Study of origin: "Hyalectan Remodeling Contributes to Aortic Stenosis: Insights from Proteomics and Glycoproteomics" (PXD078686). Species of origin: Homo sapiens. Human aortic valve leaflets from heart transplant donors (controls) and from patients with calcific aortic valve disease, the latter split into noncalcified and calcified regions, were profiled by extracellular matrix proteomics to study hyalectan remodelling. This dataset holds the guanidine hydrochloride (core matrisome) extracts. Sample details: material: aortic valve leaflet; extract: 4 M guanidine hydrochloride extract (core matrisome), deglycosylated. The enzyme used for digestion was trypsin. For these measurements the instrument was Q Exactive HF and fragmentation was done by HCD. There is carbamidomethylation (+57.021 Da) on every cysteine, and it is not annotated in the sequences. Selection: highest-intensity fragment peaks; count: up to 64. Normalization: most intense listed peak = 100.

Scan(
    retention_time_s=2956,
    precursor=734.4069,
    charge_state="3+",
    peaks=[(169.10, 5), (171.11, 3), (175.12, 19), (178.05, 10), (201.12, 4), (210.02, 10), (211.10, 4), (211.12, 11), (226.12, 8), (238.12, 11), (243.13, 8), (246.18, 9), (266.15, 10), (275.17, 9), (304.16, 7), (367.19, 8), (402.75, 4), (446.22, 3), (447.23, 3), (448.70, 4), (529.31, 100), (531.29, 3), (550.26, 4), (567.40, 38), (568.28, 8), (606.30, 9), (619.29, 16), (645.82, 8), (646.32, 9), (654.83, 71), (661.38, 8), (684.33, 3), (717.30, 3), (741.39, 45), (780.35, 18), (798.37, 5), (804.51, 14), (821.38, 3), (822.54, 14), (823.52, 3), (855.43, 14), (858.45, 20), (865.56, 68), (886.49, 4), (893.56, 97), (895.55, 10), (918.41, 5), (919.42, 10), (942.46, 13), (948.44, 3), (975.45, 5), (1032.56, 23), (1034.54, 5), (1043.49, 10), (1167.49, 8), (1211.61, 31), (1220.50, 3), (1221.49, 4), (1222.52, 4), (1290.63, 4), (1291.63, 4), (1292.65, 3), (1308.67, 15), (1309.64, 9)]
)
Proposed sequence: RLAILPASAPPATSNPDPAVSR (confidence 90%)
Formula: C96H161N29O30
Precursor mass error: +1.1 ppm
Source protein: Inter-alpha-trypsin inhibitor heavy chain H4 (ITIH4, Q14624)
Neutral mass: 2200.199 Da
Order taken from the database: R1-L5, P6-A9, P11-T13, P16-D17, P18-S21
Peak labels: 175.12 y1; 529.31 y5; 741.39 y7; 855.43 y8; 942.46 y9; 1211.61 y12; 606.30 y12++; 1308.67 y13; 654.83 y13++; 567.40 b5; 893.56 b9; 1290.63 y13-H2O; 1291.63 y13-NH3; 645.82 y13-H2O++; 646.32 y13-NH3++; 804.51 b8-H2O; 402.75 b8-H2O++; 865.56 a9; 169.10 int. PA; 171.11 int. AV; 266.15 int. APP; 568.28 int. PPATSN